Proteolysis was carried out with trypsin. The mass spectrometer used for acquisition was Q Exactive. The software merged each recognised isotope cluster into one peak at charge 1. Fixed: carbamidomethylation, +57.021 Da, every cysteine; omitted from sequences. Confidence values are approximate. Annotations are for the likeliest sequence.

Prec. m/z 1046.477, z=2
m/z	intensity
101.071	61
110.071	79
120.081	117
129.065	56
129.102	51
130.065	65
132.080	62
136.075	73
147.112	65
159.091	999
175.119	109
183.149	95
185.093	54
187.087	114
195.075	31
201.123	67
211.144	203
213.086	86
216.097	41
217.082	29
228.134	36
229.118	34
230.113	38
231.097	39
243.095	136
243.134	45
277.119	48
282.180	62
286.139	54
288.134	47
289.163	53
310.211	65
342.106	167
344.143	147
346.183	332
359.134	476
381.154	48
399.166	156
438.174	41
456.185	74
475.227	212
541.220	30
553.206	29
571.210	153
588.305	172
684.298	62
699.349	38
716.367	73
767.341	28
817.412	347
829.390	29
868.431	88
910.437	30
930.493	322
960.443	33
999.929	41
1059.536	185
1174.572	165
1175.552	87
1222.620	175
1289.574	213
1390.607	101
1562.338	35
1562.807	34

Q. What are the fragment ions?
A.
159.091 W immonium
359.134 internal-WGD
817.412 y7+
346.183 y3+
930.493 y8+
1289.574 y11+
475.227 y4+
1059.536 y9+
588.305 y5+
1174.572 y10+
399.166 b3-H2O+
571.210 b5-H2O+
175.119 y1+
213.086 b2-H2O+
456.185 b4-H2O+
716.367 y6+
201.123 internal-DL-CO
684.298 b6-H2O+
101.071 Q immonium
286.139 internal-GDL
289.163 y2+
288.134 internal-TW
243.134 internal-EI
231.097 b2+
230.113 internal-TQ
699.349 y6-NH3+
229.118 internal-DL
829.390 y15-H2O++
217.082 internal-TD

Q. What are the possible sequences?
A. ETWGDLTDDEITQLEGNR - 0.99

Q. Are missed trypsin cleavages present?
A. None were missed.

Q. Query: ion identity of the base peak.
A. Peak m/z 159.091 -> W immonium: the immonium ion of tryptophan.